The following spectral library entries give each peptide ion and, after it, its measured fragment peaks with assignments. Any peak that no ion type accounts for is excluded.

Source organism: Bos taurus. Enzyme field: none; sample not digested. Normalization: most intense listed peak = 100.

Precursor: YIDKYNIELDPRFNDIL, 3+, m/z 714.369
120.080		10.9 = immonium F
132.102		11.6 = y1
136.075		13.7 = immonium Y
200.139		2.5 = internal-NI-CO
228.133		1.0 = internal-NI
244.128		4.1 = internal-DK
245.185		1.5 = y2
249.159		11.3 = a2
277.154		2.8 = b2
392.180		1.6 = b3
520.273		2.2 = b4
630.297		49.3 = internal-PRFND
634.318		1.5 = b10++
665.327		2.1 = b5-H2O
683.337		3.3 = b5
743.381		7.9 = internal-PRFNDI
780.353		1.3 = b6-NH3
797.380		9.9 = b6
857.450		1.1 = y7-NH3
874.475		22.5 = y7
891.437		1.1 = b14++
910.462		11.1 = b7
989.506		3.6 = y8
1022.479		1.1 = b8-NH3
1039.508		7.4 = b8
1152.584		1.5 = b9
1231.628		1.6 = y10
1267.614		26.0 = b10
1896.903		100.0 = b15
2009.993		14.8 = b16
Certainty: 99%